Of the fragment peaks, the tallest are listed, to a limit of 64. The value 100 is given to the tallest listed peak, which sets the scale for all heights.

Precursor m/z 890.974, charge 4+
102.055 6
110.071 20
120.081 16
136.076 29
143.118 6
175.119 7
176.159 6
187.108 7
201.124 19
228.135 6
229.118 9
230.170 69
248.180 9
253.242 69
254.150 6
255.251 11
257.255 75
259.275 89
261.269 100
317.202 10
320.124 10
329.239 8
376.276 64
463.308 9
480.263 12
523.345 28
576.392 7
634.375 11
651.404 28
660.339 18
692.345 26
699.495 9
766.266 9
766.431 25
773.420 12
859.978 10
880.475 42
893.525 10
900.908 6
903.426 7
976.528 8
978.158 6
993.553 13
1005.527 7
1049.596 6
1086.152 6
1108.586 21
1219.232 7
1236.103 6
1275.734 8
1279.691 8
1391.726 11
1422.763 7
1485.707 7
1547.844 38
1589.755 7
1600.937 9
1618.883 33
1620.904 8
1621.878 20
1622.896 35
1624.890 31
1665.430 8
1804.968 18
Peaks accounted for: [(376.276, "y1 +K[+229.1629]"), (523.345, "y2 +F"), (651.404, "y3 +Q"), (766.431, "y4 +D"), (880.475, "y5 +N"), (993.553, "y6 +L"), (1108.586, "y7 +D"), (317.202, "b1 +[+229.1629]-S"), (480.263, "b2 +Y"), (692.345, "b4 +PD"), (1049.596, "b5 +K[+229.1629]"), (1547.844, "b10"), (1618.883, "b11 +A"), (1804.968, "b13 +VS"), (634.375, "y3-17"), (976.528, "y6-17"), (102.055, "Imm-E"), (120.081, "Imm-F"), (136.076, "Imm-Y"), (230.170, "tag ion")]
Candidate peptides:
1) [+229.1629]-SYPDK[+229.1629]PSLSNAVSYSVEGIDLNDQFK[+229.1629] (99%)
Modifications: a TMT 6/10/11-plex tag on the N-terminus, a TMT 6/10/11-plex tag on K5 and a TMT 6/10/11-plex tag on K26; Molecular formula: C151[13C]12H253N34[15N]3O51; Intensity explained: 40%; Bonds covered: 14 of 25; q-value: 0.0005; Taxon: Mytilus galloprovincialis; Observed mass: 3559.867 Da

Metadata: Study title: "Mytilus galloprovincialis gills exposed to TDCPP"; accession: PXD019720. In terms of species, the sample is from Mytilus galloprovincialis. Conditions of this sample: run type: fraction series; material: gills; mixed conditions: control, solvent control (acetone) and TDCPP 10 µg/L at 7 and 28 days; extract: high pH reversed-phase peptide fraction; fraction: fraction 5. Digestion was done with trypsin. Analysis was carried out on LTQ Orbitrap Elite.